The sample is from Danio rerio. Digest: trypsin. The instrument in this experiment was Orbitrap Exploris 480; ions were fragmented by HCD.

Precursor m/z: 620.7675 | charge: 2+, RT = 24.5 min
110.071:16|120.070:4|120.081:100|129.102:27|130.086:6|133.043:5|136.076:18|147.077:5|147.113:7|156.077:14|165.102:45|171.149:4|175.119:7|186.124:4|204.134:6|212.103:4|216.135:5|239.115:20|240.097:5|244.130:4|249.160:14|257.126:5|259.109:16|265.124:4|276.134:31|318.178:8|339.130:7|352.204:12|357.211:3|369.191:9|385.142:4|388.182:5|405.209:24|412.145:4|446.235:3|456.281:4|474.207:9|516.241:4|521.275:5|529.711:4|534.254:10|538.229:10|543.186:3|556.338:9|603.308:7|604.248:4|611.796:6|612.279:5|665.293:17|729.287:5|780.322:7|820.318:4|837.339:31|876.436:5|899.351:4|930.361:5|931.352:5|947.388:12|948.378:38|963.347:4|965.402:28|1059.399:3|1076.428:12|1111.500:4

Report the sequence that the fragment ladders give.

Precursor m/z 620.7675 at 2+ works out to 1239.520 Da neutral mass.

From the C-terminus, the y series, with water plus one proton (19.018) as its origin:
y1 147.113: +128.095 = K
y2 204.134: +57.021 = G
y3 318.178: +114.044 = N
y4 405.209: +87.031 = S
y5 534.254: +129.045 = E
y6 665.293: +131.039 = M
y7 780.322: +115.029 = D
y8 837.339: +57.017 = G
y9 965.402: +128.063 = Q
Taking the last y ion from MH+ leaves 275.13 = tentatively F + Q, or K + M(+15.99), order unknown

Combined: {275.13}QGDMESNGK. These steps give only the mass of each gap.

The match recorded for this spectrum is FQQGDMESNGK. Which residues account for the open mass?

275.13: FQ, 275.127 by calculation
Whole peptide: calculated 1239.519 Da, measured 1239.520.

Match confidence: very high
Peak annotations: 120.081 (immonium F), 129.102 (y1-H2O), 130.086 (y1-NH3), 147.113 (y1), 186.124 (y2-H2O), 204.134 (y2), 257.126 (internal QQ), 259.109 (b2-NH3), 276.134 (b2), 318.178 (y3), 388.182 (y4-NH3), 405.209 (y4), 516.241 (y5-H2O), 534.254 (y5), 538.229 (y10-H2O^2), 665.293 (y6), 780.322 (y7), 820.318 (y8-NH3), 837.339 (y8), 947.388 (y9-H2O), 948.378 (y9-NH3), 965.402 (y9)